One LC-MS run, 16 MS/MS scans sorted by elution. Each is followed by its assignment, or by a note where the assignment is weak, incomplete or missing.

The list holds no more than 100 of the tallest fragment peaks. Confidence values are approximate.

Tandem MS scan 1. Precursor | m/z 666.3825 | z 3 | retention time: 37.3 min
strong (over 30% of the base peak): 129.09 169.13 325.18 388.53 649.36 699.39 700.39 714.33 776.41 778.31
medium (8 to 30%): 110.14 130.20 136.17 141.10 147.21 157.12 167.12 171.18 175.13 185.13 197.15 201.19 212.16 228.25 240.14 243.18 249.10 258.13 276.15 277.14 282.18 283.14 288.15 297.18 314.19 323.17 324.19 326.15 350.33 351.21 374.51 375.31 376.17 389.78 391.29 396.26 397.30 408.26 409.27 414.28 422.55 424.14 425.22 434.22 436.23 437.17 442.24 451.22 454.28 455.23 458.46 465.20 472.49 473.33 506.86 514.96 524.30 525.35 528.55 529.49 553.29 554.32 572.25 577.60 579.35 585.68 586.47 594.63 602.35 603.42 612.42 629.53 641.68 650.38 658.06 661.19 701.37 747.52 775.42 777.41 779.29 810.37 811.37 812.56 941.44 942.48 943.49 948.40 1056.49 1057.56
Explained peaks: 129.09 is y1-H2O, 147.21 is y1, 258.13 is y2-H2O, 276.15 is y2, 323.17 is b2, 388.53 is b6²⁺, 434.22 is b3-NH3, 451.22 is b3, 472.49 is b8²⁺, 579.35 is b4, 602.35 is y6, 699.39 is y7, 775.42 is b6, 941.44 is y9
Possible identities:
* KH[+57.0215]QKPVPALNQPGGIVEK (prob. 40%)
* K[+57.0215]HQKPVPALNQPGGIVEK (prob. 25%)
* KHQK[+57.0215]PVPALNQPGGIVEK (prob. 5%)

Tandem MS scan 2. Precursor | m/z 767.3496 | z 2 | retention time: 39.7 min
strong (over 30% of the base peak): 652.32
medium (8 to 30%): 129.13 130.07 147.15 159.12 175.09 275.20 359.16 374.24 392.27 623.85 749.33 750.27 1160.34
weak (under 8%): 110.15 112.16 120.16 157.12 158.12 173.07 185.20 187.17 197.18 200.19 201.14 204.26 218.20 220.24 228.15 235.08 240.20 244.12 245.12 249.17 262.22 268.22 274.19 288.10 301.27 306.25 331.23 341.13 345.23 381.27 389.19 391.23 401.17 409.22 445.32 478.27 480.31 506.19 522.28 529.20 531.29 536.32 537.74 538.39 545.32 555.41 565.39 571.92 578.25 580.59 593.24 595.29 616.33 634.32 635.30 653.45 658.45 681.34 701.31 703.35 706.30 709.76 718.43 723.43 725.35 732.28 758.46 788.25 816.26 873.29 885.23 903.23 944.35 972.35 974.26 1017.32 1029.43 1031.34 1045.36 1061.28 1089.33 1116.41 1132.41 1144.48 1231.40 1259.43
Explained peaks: 129.13 is y1-H2O, 130.07 is y1-NH3, 147.15 is y1, 159.12 is imm W, 200.19 is y2-H2O, 218.20 is y2, 275.20 is y3, 374.24 is y4, 445.32 is y5, 595.29 is y11²⁺, 623.85 is y12²⁺, 681.34 is y13²⁺, 758.46 is prec-H2O²⁺, 816.26 is b8, 903.23 is b9, 1089.33 is b10, 1160.34 is b11
Possible identities:
* DGN[+0.9840]GDRAESWAVGAK (prob. 99%)
Mods: deamidation on N3
Error: -0.6 ppm

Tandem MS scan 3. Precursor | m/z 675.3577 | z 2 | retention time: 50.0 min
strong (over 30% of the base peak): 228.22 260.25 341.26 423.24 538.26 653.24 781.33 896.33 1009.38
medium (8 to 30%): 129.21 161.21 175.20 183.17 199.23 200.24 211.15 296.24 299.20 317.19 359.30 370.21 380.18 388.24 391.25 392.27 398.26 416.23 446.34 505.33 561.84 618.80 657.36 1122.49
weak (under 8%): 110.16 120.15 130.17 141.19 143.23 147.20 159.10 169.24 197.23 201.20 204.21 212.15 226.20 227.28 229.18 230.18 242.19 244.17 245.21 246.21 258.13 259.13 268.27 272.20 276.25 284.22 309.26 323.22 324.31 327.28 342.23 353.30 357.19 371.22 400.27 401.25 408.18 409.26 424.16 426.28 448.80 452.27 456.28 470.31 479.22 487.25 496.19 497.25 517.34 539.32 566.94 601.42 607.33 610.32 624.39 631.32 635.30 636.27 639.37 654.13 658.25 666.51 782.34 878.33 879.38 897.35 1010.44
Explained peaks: 120.15 is imm F, 175.20 is y1, 200.24 is a2, 211.15 is b2-NH3, 228.22 is b2, 258.13 is y2-H2O, 276.25 is y2, 323.22 is b3-H2O, 324.31 is b3-NH3, 341.26 is b3, 391.25 is y6²⁺, 423.24 is y3, 424.16 is y3 isotope, 426.28 is a4, 505.33 is y8²⁺, 538.26 is y4, 539.32 is y4 isotope, 561.84 is y9²⁺, 618.80 is y10²⁺, 635.30 is y5-H2O, 636.27 is y5-NH3, 653.24 is y5, 654.13 is y5 isotope, 781.33 is y6, 782.34 is y6 isotope, 878.33 is y7-H2O, 896.33 is y7, 897.35 is y7 isotope, 1009.38 is y8, 1010.44 is y8 isotope, 1122.49 is y9
Possible identities:
* INLLDKN[+0.9840]DFTR (prob. 98%)
Mods: deamidation on N7
Error: +1.6 ppm

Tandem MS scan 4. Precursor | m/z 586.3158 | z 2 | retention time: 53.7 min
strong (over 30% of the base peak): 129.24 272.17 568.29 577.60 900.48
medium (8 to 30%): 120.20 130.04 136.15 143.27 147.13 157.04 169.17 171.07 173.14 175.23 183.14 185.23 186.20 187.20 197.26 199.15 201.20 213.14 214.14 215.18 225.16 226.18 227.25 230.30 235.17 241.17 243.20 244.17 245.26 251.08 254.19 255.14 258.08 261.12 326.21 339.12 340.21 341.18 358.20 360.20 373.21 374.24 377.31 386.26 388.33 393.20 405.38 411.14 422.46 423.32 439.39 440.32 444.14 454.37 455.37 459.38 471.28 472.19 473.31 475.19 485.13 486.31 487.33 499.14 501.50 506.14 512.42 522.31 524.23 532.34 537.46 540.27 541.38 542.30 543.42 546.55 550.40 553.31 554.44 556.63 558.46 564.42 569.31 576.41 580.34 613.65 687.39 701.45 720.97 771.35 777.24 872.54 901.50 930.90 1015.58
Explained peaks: 129.24 is a1, 175.23 is y1, 226.18 is a2, 254.19 is b2, 272.17 is y2, 341.18 is b3, 454.37 is b4, 577.60 is prec-H2O²⁺, 771.35 is b6, 900.48 is b7, 901.50 is b7 isotope, 1015.58 is y8
Possible identities:
* RPSLW[+31.9898]VEPR (prob. 80%)

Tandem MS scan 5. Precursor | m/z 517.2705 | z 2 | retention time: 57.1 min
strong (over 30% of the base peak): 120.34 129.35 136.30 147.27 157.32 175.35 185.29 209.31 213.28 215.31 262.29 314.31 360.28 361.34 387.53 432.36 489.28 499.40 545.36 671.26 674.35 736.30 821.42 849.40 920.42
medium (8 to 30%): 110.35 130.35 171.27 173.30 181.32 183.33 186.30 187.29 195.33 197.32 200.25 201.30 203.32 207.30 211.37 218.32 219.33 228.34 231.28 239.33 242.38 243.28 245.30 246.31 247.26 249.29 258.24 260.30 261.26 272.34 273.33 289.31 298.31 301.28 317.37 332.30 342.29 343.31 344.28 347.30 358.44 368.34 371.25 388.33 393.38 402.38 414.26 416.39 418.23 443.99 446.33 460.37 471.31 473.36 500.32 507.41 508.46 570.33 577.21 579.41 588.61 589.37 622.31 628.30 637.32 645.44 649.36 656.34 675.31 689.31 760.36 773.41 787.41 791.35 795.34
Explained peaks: 120.34 is imm F, 147.27 is y1, 185.29 is a2, 213.28 is b2, 260.30 is y2, 332.30 is a3, 342.29 is b3-H2O, 360.28 is b3, 416.39 is y3, 471.31 is b4-H2O, 489.28 is b4, 508.46 is prec-H2O²⁺, 545.36 is y4, 674.35 is y5, 675.31 is y5 isotope, 821.42 is y6
Possible identities:
* [+26.0157]-GEFEERLK (prob. 90%)
Mods: an acetaldehyde adduct on the N-terminus
Error: +2.4 ppm

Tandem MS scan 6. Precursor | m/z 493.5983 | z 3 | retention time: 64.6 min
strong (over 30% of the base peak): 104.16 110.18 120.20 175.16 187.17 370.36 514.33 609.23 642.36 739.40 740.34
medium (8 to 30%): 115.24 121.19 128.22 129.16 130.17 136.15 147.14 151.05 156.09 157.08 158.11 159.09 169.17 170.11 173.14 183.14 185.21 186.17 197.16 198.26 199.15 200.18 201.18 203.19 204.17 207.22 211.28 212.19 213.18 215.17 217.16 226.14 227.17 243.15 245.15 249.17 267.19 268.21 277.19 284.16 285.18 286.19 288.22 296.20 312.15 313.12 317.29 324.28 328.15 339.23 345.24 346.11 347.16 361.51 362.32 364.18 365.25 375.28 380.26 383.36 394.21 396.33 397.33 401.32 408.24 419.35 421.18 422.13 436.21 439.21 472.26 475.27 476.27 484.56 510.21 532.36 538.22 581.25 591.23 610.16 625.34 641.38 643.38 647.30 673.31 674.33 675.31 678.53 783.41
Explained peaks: 104.16 is imm M, 110.18 is imm H, 157.08 is y1-H2O, 175.16 is y1, 288.22 is y2, 370.36 is y6²⁺, 401.32 is y3, 419.35 is b8²⁺, 422.13 is b4-NH3, 439.21 is b4, 514.33 is y4, 538.22 is b5, 609.23 is b6, 610.16 is b6 isotope, 642.36 is y5, 643.38 is y5 isotope, 739.40 is y6, 740.34 is y6 isotope
Possible identities:
* HN[+0.9840]GEVAMPQLLLR (prob. 95%)
Mods: deamidation on N2
Error: +1.3 ppm

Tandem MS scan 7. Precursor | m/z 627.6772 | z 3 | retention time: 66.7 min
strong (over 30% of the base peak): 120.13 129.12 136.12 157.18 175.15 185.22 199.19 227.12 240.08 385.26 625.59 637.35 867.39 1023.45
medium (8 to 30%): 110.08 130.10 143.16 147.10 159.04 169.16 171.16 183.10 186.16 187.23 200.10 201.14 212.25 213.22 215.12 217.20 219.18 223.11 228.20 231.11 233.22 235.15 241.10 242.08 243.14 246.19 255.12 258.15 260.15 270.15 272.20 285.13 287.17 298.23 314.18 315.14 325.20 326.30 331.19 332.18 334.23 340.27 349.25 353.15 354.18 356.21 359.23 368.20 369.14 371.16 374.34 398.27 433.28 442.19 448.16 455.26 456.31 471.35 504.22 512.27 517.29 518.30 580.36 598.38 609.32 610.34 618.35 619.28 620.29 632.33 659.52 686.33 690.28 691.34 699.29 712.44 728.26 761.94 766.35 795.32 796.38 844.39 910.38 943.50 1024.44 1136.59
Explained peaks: 120.13 is imm F, 129.12 is y1-H2O, 147.10 is y1, 157.18 is a2, 185.22 is b2, 270.15 is a3, 298.23 is b3, 314.18 is y2-H2O, 332.18 is y2, 433.28 is y3, 512.27 is y9²⁺, 580.36 is y4, 618.35 is y11²⁺, 619.28 is y5-H2O, 637.35 is y5, 766.35 is y6, 867.39 is y7, 1023.45 is y9, 1024.44 is y9 isotope, 1136.59 is y10
Possible identities:
* ALLNSM[+15.9949]VIGVTEGFTK[+57.0215]K (prob. 90%)
Mods: oxidation on M6 and carbamidomethylation on K16
Error: +1.1 ppm

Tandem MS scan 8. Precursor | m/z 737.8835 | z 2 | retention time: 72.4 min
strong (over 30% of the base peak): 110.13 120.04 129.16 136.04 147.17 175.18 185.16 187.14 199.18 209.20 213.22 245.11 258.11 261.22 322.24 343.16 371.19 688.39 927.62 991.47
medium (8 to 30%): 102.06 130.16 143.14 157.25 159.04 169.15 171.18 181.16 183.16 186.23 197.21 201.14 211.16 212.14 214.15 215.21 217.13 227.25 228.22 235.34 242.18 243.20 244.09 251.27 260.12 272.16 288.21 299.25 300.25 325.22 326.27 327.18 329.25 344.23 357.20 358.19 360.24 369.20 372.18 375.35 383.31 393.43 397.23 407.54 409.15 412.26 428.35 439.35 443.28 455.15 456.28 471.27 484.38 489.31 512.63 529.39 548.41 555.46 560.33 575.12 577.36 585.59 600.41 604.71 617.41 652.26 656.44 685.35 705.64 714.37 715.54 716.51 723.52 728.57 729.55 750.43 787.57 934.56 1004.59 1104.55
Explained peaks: 129.16 is b2, 147.17 is y1, 187.14 is y2-NH3, 243.20 is y3-H2O, 258.11 is b3, 261.22 is y3, 360.24 is y4, 371.19 is b4, 372.18 is b4 isotope, 456.28 is a5, 471.27 is y5-H2O, 484.38 is b5, 489.31 is y5, 617.41 is y6, 688.39 is y7, 787.57 is y8 or b8, 934.56 is y9, 991.47 is y10, 1104.55 is y11
Possible identities:
* AGELIGM[+15.9949]VAQQ[+0.9840]VGGK (prob. 95%)
* AGELIGM[+15.9949]VAQ[+0.9840]QVGGK (prob. 5%)
Mods: oxidation on M7 and deamidation on Q11
Error: +1.8 ppm

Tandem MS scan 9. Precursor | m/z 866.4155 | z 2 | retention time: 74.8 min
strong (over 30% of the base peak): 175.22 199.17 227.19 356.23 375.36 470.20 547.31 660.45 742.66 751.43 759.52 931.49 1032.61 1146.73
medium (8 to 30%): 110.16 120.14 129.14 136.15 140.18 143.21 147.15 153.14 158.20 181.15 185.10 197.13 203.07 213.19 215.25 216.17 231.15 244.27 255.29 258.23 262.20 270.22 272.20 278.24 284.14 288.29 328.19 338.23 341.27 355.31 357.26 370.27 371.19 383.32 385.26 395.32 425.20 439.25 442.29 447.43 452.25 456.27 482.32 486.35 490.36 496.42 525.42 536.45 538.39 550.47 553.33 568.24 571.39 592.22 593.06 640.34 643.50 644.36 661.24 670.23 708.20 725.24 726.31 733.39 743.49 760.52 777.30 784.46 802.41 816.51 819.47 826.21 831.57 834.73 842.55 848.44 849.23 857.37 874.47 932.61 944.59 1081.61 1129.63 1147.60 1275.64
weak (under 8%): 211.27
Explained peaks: 158.20 is y1-NH3, 175.22 is y1, 213.19 is b2-H2O, 231.15 is b2, 262.20 is y2, 328.19 is b3, 375.36 is y3, 439.25 is b4-H2O, 490.36 is y4, 547.31 is y5, 568.24 is b5-H2O, 660.45 is y6, 751.43 is y14²⁺, 759.52 is y7, 760.52 is y7 isotope, 784.46 is b7-NH3, 874.47 is y8, 931.49 is y9, 932.61 is y9 isotope, 1032.61 is y10, 1129.63 is y11-NH3, 1146.73 is y11, 1147.60 is y11 isotope, 1275.64 is y12
Possible identities:
* ETPEENTGDVIGDLSR (prob. 90%)
Mods: none
Error: +11.9 ppm

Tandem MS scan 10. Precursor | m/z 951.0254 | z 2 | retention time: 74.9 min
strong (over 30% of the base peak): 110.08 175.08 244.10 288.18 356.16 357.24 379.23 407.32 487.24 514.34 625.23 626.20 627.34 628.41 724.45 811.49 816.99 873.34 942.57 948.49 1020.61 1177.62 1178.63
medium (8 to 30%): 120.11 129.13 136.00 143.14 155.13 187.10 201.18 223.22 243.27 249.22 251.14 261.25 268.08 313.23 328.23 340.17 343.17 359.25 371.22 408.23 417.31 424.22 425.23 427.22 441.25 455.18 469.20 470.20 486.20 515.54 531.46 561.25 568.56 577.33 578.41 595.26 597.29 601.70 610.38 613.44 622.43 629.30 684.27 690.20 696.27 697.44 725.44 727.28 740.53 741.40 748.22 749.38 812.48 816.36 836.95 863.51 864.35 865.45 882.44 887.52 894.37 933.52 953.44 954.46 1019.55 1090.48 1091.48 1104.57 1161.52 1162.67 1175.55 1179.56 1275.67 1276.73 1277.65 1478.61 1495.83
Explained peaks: 110.08 is imm H, 129.13 is a2, 175.08 is y1, 288.18 is y2, 379.23 is a4, 407.32 is b4, 417.31 is y3, 597.29 is a5, 625.23 is b5, 627.34 is y5, 628.41 is y5 isotope, 696.27 is a6, 724.45 is b6, 740.53 is y6, 811.49 is y7, 812.48 is y7 isotope, 873.34 is y15²⁺, 882.44 is b8, 948.49 is y8, 953.44 is b9, 954.46 is b9 isotope, 1019.55 is y9, 1090.48 is b10, 1161.52 is b11, 1177.62 is y11, 1276.73 is y12
Possible identities:
* GVIHW[+31.9898]VSAAHALPIEIR (prob. 90%)
Mods: dioxidation on W5
Error: +2.3 ppm

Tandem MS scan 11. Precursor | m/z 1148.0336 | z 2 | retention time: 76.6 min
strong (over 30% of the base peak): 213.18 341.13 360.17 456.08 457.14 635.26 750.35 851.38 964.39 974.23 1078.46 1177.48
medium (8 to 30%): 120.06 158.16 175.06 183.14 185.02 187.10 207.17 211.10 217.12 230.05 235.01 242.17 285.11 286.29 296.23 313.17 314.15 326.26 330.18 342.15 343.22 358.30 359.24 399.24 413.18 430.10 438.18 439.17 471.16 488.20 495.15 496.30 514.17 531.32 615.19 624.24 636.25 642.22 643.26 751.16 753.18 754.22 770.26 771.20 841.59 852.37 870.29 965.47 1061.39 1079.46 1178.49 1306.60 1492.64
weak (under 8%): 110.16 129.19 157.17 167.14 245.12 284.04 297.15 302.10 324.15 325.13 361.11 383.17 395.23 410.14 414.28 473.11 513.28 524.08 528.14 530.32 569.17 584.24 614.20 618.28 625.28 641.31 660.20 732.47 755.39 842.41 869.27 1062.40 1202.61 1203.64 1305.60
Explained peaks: 157.17 is y1-H2O, 175.06 is y1, 207.17 is a2, 217.12 is b2-H2O, 235.01 is b2, 285.11 is y2-H2O, 330.18 is b3-H2O, 360.17 is y3, 361.11 is y3 isotope, 471.16 is y4-NH3, 488.20 is y4, 618.28 is y5-NH3, 635.26 is y5, 636.25 is y5 isotope, 660.20 is a6, 750.35 is y6, 751.16 is y6 isotope, 851.38 is y7, 852.37 is y7 isotope, 964.39 is y8, 965.47 is y8 isotope, 974.23 is y17²⁺, 1079.46 is y9, 1178.49 is y10, 1306.60 is y11, 1492.64 is y13
Possible identities:
* FSLPDQDGEQVN[+0.9840]LTDFQGQR (prob. 65%)
* FSLPDQDGEQ[+0.9840]VNLTDFQGQR (prob. 30%)

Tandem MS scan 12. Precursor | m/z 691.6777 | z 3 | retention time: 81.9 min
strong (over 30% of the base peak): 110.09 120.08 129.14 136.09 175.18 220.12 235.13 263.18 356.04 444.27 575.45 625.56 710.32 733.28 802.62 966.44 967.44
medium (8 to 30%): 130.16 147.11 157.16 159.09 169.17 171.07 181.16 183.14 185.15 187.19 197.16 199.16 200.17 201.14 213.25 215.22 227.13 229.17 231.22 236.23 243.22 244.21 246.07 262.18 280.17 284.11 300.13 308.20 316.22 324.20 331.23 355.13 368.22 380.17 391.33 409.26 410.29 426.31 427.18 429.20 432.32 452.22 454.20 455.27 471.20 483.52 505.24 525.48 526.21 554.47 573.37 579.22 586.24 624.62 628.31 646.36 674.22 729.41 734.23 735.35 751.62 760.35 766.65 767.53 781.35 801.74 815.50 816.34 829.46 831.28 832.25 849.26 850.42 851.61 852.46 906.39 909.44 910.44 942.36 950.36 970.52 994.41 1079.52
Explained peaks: 110.09 is imm H, 120.08 is imm F, 136.09 is imm Y, 175.18 is y1, 235.13 is a2, 263.18 is b2, 331.23 is y3, 426.31 is b3 or y4-H2O, 444.27 is y4, 455.27 is y9²⁺, 554.47 is b8²⁺, 573.37 is y5, 586.24 is b4, 710.32 is y6, 733.28 is b5, 781.35 is y7, 815.50 is b14²⁺ or y15-H2O²⁺, 852.46 is y8, 909.44 is y9, 910.44 is y9 isotope, 966.44 is y10, 967.44 is y10 isotope, 994.41 is b7, 1079.52 is y11
Possible identities:
* [+26.0157]-VHYC[+57.0215]FFNLGGAAHEIGVR (prob. 85%)
Mods: an acetaldehyde adduct on the N-terminus and carbamidomethylation on C4
Error: +3.0 ppm

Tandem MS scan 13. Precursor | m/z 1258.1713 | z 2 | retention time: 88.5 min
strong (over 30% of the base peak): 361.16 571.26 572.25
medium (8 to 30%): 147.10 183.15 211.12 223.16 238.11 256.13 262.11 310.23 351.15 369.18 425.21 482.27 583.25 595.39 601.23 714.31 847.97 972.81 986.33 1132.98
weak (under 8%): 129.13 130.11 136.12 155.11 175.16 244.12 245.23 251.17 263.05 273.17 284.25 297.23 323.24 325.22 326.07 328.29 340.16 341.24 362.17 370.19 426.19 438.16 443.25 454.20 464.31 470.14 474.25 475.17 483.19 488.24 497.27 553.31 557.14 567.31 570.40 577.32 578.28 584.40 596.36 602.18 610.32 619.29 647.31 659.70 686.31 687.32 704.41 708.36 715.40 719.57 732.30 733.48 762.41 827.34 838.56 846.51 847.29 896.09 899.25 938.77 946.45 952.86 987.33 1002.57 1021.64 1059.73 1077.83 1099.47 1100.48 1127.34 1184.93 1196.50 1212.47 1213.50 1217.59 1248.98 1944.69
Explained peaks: 129.13 is y1-H2O, 136.12 is imm Y, 147.10 is y1, 223.16 is a2, 244.12 is y2-H2O, 251.17 is b2, 262.11 is y2, 361.16 is y3, 362.17 is y3 isotope, 474.25 is y4, 488.24 is b5-H2O, 553.31 is y5-H2O, 571.26 is y5, 572.25 is y5 isotope, 601.23 is b6-H2O, 602.18 is b6-H2O isotope, 619.29 is b6, 686.31 is y6, 704.41 is a7, 714.31 is b7-H2O, 715.40 is b7-H2O isotope, 732.30 is b7, 827.34 is b8-H2O, 946.45 is y8, 972.81 is b17²⁺, 1132.98 is y20²⁺, 1217.59 is y10
Possible identities:
* SYPGTLILISHDRDFLDPIVDK isolated at M+1 (prob. 99%)
Mods: none

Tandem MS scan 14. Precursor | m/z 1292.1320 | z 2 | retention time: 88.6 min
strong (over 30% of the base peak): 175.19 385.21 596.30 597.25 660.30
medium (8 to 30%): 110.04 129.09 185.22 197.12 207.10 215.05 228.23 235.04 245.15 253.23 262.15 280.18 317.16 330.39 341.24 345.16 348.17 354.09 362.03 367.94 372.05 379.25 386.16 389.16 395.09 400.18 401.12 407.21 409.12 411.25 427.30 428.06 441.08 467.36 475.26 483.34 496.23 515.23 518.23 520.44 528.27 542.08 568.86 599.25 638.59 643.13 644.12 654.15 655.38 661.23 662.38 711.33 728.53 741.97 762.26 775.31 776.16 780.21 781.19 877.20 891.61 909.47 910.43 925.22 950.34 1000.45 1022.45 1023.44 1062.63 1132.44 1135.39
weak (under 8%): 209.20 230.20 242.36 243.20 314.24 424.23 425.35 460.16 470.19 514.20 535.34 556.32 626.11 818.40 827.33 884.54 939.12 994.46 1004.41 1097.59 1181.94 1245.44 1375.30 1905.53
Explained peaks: 110.04 is imm H, 175.19 is y1, 228.23 is y2-H2O, 262.15 is b3-H2O, 280.18 is b3, 345.16 is y3, 395.09 is b4, 475.26 is y4-NH3, 514.20 is a5, 542.08 is b5, 643.13 is b6, 644.12 is b6 isotope, 660.30 is y6, 661.23 is y6 isotope, 762.26 is b7-H2O, 775.31 is y7, 780.21 is b7, 909.47 is b8, 994.46 is a9, 1004.41 is b9-H2O, 1022.45 is b9, 1023.44 is b9 isotope, 1132.44 is y10, 1135.39 is b10, 1245.44 is y11
Possible identities:
* AAHDFTHELLTTLEIDDPAM[+15.9949]VAR isolated at M+1 (prob. 99%)
Mods: oxidation on M20

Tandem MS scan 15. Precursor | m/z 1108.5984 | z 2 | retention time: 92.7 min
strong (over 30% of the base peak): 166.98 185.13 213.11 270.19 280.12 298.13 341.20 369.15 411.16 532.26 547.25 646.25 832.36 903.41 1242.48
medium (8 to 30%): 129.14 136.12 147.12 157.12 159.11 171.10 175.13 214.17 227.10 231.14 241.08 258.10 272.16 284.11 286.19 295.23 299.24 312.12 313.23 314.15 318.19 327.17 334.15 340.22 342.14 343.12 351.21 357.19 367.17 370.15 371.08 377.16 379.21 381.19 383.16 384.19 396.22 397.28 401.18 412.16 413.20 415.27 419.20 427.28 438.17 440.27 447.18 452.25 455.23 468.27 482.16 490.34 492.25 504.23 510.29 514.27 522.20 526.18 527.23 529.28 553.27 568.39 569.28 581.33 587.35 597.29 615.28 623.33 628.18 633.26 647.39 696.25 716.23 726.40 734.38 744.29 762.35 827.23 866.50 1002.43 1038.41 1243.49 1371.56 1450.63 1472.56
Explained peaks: 136.12 is imm Y, 147.12 is y1, 159.11 is imm W, 185.13 is a2, 213.11 is b2, 258.10 is y2-H2O, 369.15 is a4, 377.16 is y3, 379.21 is b4-H2O, 397.28 is b4, 482.16 is a5, 490.34 is y4, 492.25 is b5-H2O, 510.29 is b5, 547.25 is y5, 553.27 is a6, 581.33 is b6, 646.25 is y6, 647.39 is y6 isotope, 726.40 is b7-H2O, 744.29 is b7, 832.36 is y7, 903.41 is y8, 1002.43 is y9 or y18²⁺, 1242.48 is y11, 1243.49 is y11 isotope, 1371.56 is y12, 1472.56 is y13
Possible identities:
* VIPSIAYTEPE[+14.0157]VAWVGLTEK (prob. 85%)
Mods: methylation on E11
Error: +2.1 ppm

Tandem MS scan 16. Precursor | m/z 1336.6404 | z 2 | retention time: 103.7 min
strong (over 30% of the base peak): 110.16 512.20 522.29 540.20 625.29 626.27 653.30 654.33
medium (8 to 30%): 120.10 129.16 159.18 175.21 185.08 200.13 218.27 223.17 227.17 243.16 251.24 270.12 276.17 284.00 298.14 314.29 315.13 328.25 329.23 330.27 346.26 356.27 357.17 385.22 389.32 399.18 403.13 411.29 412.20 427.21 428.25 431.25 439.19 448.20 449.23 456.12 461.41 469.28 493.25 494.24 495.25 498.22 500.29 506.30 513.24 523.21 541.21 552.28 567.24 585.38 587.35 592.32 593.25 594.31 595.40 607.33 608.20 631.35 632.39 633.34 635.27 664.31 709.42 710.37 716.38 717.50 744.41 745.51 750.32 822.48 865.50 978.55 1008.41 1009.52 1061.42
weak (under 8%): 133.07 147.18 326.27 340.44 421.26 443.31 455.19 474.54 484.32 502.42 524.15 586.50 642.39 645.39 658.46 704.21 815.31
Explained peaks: 110.16 is imm H, 120.10 is imm F, 147.18 is y1, 159.18 is imm W, 200.13 is y2-H2O, 218.27 is y2, 243.16 is b2, 346.26 is y3, 385.22 is b3-H2O, 403.13 is b3, 493.25 is y4, 512.20 is a4, 522.29 is b4-H2O, 523.21 is b4-H2O isotope, 540.20 is b4, 541.21 is b4 isotope, 594.31 is y5, 595.40 is y5 isotope, 625.29 is a5, 635.27 is b5-H2O, 653.30 is b5, 654.33 is b5 isotope, 709.42 is y6, 750.32 is b6, 822.48 is y7, 865.50 is b7, 978.55 is b8, 1008.41 is y8, 1061.42 is b9-H2O
Possible identities:
* ELC[+57.0215]HLPDLTPESAAEWLDTFQAK isolated at M+1 (prob. 99%)
Mods: carbamidomethylation on C3

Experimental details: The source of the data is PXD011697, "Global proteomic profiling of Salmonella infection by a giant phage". Sample organism: Salmonella phage SPN3US. Experimental condition: material: cells; medium: M9CA medium with glucose. Digestion: trypsin. The peptides were measured on Orbitrap Fusion Lumos. Fragments were measured at unit resolution, so match them within 0.5 m/z.